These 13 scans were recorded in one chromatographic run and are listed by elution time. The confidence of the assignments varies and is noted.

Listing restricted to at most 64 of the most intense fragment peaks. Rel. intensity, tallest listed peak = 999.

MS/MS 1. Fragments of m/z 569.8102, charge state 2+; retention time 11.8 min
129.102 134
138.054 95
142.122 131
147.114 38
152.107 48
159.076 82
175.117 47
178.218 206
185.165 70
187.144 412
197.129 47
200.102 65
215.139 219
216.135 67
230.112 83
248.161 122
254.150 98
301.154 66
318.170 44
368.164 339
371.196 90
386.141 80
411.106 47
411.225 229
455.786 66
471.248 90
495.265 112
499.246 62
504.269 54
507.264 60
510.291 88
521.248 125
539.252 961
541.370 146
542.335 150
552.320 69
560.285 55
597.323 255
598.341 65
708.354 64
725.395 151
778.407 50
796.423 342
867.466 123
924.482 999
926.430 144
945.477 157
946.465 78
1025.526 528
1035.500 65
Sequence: ITGAAQSVYTK, very strong, 99%
Annotated peaks:
147.114	y1
248.161	y2
411.225	y3
510.291	y4
597.323	y5
725.395	y6
796.423	y7
867.466	y8
924.482	y9
1025.526	y10
215.139	b2
129.102	y1-H2O
708.354	y6-NH3
778.407	y7-H2O
504.269	y10-H2O²⁺
197.129	b2-H2O
254.150	b3-H2O
187.144	a2
159.076	internal TG
200.102	internal AQ
230.112	internal TGA
301.154	internal TGAA

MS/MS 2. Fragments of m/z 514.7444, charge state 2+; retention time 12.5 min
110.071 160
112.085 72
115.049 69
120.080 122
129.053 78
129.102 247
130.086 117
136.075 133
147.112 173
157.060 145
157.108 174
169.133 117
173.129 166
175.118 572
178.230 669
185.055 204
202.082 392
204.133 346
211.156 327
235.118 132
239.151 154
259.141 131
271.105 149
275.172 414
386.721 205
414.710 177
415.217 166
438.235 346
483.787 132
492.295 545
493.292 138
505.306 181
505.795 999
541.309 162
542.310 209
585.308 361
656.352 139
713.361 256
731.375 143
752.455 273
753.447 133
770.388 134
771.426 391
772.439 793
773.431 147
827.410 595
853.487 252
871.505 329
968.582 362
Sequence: SNGGGAFYAGK, very strong, 99%
Annotated peaks:
147.112	y1
204.133	y2
275.172	y3
438.235	y4
585.308	y5
656.352	y6
713.361	y7
770.388	y8
827.410	y9
202.082	b2
129.102	y1-H2O
130.086	y1-NH3
185.055	b2-NH3
120.080	Imm-F
136.075	Imm-Y

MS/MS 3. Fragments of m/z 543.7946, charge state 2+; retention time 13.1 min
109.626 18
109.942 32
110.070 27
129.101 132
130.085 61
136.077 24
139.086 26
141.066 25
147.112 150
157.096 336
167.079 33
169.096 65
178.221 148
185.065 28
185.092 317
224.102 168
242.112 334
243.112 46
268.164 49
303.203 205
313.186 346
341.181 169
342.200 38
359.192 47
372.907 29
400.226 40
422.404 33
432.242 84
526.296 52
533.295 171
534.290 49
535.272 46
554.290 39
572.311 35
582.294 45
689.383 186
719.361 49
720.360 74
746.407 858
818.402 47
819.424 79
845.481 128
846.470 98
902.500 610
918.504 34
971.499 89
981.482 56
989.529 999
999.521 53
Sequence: PSGVGGVTEGVK, very strong, 99%
Annotated peaks:
147.112	y1
303.203	y3
432.242	y4
533.295	y5
689.383	y7
746.407	y8
845.481	y9
902.500	y10
989.529	y11
185.092	b2
242.112	b3
341.181	b4
554.290	b7
129.101	y1-H2O
130.085	y1-NH3
971.499	y11-H2O
167.079	b2-H2O
224.102	b3-H2O
157.096	a2
313.186	a4
526.296	a7
535.272	prec-NH3²⁺

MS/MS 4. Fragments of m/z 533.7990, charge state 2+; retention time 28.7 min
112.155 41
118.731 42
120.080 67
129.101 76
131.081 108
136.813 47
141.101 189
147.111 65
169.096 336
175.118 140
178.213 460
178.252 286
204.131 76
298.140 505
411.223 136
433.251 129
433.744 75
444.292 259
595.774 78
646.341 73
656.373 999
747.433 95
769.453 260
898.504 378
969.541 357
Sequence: VS(-h2o)ELPDVAVR, strong, 85%
Annotated peaks:
175.118	y1
444.292	y4
656.373	y6
769.453	y7
898.504	y8
169.096	b2
298.140	b3
411.223	b4
141.101	a2

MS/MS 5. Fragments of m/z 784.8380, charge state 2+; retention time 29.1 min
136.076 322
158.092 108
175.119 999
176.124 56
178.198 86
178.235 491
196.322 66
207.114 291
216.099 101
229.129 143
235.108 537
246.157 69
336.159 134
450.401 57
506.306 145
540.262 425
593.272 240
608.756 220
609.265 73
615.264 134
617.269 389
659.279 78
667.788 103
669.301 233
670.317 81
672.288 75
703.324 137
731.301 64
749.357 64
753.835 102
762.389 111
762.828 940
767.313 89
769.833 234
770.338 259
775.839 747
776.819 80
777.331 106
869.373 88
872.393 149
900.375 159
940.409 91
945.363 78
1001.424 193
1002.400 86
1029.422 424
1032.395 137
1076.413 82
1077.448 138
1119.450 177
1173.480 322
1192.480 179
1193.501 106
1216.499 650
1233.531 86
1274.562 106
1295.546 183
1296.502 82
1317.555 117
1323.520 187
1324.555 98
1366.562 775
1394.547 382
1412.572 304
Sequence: YATPSSAAEEYMAR + a sodium ion in place of a proton (+21.982 Da) (site open), strong, 90%
Annotated peaks:
175.119	y1
246.157	y2
540.262	y4
669.301	y5
1233.531	y11
617.269	y11²⁺
667.788	y12²⁺
235.108	b2
336.159	b3
749.357	b8
900.375	b9
1029.422	b10
1192.480	b11
1323.520	b12
1394.547	b13
158.092	y1-NH3
229.129	y2-NH3
945.363	y8-NH3
1032.395	y9-NH3
1119.450	y10-NH3
1216.499	y11-NH3
608.756	y11-NH3²⁺
1317.555	y12-NH3
659.279	y12-NH3²⁺
207.114	a2
1001.424	a10
1366.562	a13
775.839	prec-H2O²⁺
136.076	Imm-Y
176.124	y1+i

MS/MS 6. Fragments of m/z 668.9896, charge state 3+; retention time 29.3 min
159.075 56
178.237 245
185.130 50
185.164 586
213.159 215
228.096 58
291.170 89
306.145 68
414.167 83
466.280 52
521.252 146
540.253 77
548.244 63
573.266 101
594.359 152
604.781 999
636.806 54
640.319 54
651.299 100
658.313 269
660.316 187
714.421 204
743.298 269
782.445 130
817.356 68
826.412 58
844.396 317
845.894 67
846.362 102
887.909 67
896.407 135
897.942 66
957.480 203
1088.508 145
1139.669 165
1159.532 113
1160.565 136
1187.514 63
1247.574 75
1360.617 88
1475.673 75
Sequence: LVTGSADNSAMLWHTESGK with an M+1 precursor, very strong, 99%
Annotated peaks:
291.170	y3
521.252	y5
658.313	y6
844.396	y7
957.480	y8
1088.508	y9
1360.617	y12
1475.673	y13
817.356	y15²⁺
845.894	y16²⁺
896.407	y17²⁺
213.159	b2
1160.565	b12
185.164	a2
159.075	internal TG

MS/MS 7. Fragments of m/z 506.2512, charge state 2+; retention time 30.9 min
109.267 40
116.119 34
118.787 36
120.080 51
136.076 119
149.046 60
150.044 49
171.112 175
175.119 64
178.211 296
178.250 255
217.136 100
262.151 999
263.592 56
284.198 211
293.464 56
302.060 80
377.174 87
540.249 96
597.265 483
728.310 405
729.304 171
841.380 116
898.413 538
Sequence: IGLMGYN(deam)SR, very strong, 99%
Annotated peaks:
175.119	y1
262.151	y2
377.174	y3
540.249	y4
597.265	y5
728.310	y6
841.380	y7
898.413	y8
171.112	b2
284.198	b3
136.076	Imm-Y

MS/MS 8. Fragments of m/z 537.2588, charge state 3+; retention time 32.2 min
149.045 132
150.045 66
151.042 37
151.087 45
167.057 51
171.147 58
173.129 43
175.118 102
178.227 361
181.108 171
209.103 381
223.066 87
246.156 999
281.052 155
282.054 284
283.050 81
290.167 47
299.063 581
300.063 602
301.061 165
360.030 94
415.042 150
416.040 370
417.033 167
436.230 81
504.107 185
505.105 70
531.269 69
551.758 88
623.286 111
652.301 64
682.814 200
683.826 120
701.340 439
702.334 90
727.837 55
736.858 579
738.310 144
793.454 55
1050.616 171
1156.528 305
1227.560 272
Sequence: HAVQLSTIDDFDAR plus a sodium ion in place of a proton (+21.982 Da), site not determined, strong, 90%
Annotated peaks:
175.118	y1
246.156	y2
623.286	y5
701.340	y12²⁺
736.858	y13²⁺
209.103	b2
436.230	b4
551.758	b10²⁺
682.814	b12²⁺
1156.528	y10-H2O
727.837	y13-H2O²⁺
290.167	b3-H2O
181.108	a2

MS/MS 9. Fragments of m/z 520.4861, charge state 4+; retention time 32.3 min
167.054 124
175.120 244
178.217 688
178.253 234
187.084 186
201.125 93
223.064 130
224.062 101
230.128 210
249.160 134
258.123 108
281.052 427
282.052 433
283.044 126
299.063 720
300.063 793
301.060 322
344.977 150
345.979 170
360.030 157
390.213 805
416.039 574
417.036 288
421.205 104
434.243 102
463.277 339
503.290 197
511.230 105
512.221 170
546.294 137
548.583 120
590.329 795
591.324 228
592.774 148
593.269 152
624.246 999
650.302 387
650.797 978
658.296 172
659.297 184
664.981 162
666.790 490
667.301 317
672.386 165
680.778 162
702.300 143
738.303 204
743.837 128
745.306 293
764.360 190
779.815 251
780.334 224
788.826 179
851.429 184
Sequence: SSLEKEEYENIESISQR plus a calcium ion in place of two protons (+37.947 Da), site not determined, weak, 40%
Annotated peaks:
175.120	y1
390.213	y3
503.290	y4
590.329	y5
624.246	b10²⁺
680.778	b11²⁺
745.306	b12²⁺
788.826	b13²⁺
779.815	b13-H2O²⁺

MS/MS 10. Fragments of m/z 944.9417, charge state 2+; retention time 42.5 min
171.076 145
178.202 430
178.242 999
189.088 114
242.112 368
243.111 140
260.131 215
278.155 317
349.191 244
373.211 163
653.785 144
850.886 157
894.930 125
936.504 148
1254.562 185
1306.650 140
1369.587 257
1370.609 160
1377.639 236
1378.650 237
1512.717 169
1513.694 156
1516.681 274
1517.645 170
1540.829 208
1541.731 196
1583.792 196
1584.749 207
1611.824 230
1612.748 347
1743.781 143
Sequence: TSALFDEQREEAYAMK, strong, 90%
Annotated peaks:
278.155	y2
349.191	y3
1254.562	y10
1369.587	y11
1516.681	y12
189.088	b2
373.211	b4
1377.639	b12
1612.748	y13-NH3
171.076	b2-H2O
242.112	b3-H2O
1378.650	b12+i

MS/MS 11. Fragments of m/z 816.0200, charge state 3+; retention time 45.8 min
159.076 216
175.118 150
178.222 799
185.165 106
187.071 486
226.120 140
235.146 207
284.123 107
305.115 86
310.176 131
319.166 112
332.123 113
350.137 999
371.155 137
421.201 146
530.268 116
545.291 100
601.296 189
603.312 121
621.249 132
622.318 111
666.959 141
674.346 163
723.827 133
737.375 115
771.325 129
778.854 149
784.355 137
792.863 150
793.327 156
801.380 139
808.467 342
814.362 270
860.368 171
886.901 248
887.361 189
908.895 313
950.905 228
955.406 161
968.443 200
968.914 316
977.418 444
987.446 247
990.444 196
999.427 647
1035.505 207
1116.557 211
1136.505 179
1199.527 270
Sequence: GEYVPGSEPTADAVGTFEAGYKY and a calcium ion in place of two protons (+37.947 Da), position not fixed by the fragments, weak, 40%
Annotated peaks:
310.176	y2
530.268	y4
601.296	y5
814.362	y15²⁺
950.905	y18²⁺
999.427	y19²⁺
187.071	b2
350.137	b3
860.368	y7-NH3
1116.557	y10-H2O
332.123	b3-H2O
159.076	a2
371.155	internal PGSE

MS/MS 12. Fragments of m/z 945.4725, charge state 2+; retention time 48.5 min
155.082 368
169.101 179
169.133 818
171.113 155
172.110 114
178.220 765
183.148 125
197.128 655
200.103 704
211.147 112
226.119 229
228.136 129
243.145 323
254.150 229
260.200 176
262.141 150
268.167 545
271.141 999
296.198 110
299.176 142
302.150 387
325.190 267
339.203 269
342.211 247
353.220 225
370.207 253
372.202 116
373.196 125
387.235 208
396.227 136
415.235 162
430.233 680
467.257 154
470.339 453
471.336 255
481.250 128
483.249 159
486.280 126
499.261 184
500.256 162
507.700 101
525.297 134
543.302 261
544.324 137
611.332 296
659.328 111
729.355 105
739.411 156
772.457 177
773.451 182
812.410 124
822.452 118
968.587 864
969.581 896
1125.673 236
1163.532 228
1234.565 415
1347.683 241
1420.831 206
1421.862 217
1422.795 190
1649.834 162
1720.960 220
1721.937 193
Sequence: AVAPGFIASDMTADLPADK, moderate, 80%
Annotated peaks:
262.141	y2
430.233	y4
1163.532	y11
1234.565	y12
171.113	b2
339.203	b4
396.227	b5
543.302	b6
525.297	y5-H2O
812.410	y8-H2O

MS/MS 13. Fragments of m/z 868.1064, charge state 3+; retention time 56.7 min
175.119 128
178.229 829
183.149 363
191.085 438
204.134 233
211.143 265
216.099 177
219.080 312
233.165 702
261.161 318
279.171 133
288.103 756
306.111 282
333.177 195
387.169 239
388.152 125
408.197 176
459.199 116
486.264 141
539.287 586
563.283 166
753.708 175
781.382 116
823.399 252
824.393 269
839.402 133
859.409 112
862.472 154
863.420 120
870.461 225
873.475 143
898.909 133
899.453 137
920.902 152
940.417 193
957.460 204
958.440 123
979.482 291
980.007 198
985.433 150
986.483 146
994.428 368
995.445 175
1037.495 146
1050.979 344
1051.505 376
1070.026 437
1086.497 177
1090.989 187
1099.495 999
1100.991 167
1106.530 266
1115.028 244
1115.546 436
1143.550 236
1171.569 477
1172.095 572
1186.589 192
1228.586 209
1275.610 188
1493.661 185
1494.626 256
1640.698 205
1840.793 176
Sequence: FLLQEETREELKEEVQDFLGK with a sodium ion in place of a proton (+21.982 Da) (unlocalised), strong, 90%
Annotated peaks:
204.134	y2
957.460	y8
1086.497	y9
986.483	y16²⁺
1115.028	y18²⁺
1171.569	y19²⁺
781.382	y19³⁺
261.161	b2
1275.610	b10
1070.026	b17²⁺
1143.550	b18²⁺
1228.586	b20²⁺
940.417	y8-NH3
1106.530	y18-NH3²⁺
233.165	a2

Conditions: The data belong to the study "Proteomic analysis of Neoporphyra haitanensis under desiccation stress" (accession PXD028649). The specimen is from Pyropia haitanensis. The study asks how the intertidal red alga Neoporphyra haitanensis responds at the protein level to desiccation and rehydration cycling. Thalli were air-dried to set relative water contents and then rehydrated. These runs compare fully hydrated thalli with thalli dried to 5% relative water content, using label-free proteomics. Sample details: material: thalli; treatment: desiccation to 5% relative water content. The proteins were cleaved with trypsin. Fragmentation by HCD; spectra measured on Orbitrap Fusion Lumos.